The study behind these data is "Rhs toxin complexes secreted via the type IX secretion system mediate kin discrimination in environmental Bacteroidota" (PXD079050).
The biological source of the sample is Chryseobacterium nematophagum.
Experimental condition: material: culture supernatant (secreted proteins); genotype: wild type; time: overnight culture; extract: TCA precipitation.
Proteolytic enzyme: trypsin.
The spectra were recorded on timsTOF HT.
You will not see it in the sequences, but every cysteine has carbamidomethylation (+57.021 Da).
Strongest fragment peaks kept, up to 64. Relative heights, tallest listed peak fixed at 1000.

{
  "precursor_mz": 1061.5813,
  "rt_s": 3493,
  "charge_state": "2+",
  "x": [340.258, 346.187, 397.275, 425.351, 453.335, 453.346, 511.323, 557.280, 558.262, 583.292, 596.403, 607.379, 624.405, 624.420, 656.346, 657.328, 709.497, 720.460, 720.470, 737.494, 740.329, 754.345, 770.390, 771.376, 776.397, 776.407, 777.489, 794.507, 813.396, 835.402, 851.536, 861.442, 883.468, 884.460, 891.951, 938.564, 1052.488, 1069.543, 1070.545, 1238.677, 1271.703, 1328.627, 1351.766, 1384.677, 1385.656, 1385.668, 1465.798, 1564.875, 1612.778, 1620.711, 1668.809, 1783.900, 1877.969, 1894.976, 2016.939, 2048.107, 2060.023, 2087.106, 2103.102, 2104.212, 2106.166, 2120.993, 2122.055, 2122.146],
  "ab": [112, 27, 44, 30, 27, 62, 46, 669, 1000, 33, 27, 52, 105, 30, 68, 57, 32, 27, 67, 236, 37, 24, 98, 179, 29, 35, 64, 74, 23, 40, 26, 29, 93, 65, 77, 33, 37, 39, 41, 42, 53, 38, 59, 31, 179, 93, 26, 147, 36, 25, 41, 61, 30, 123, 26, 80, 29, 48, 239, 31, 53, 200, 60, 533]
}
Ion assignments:
y5 558.262
y6 +V 657.328
y7 +N 771.376
y8 +I 884.460
y9 +W 1070.545
y12 +GSN 1328.627
y13 +G 1385.656
y15 +NL 1612.778
y16^2 +G 835.402
y17^2 +L 891.951
b3 +III 340.258
b4 +L 453.346
b6 +GN 624.405
b7 +L 737.494
b8 +G 794.507
b9 +G 851.536
b10 +S 938.564
b12 +NW 1238.677
b13 +I 1351.766
b14 +N 1465.798
b15 +V 1564.875
y7-NH3 754.345
y18-H2O 1877.969
b6-NH3 607.379
b7-NH3 720.470
b8-NH3 777.489
a7 709.497
Peptide: IIILGNLGGSNWINVPNN(+0.98)GR
Confidence in the match: 55%
Next best: IIILGNLGGSNWINVPN(+0.98)NGR [40%]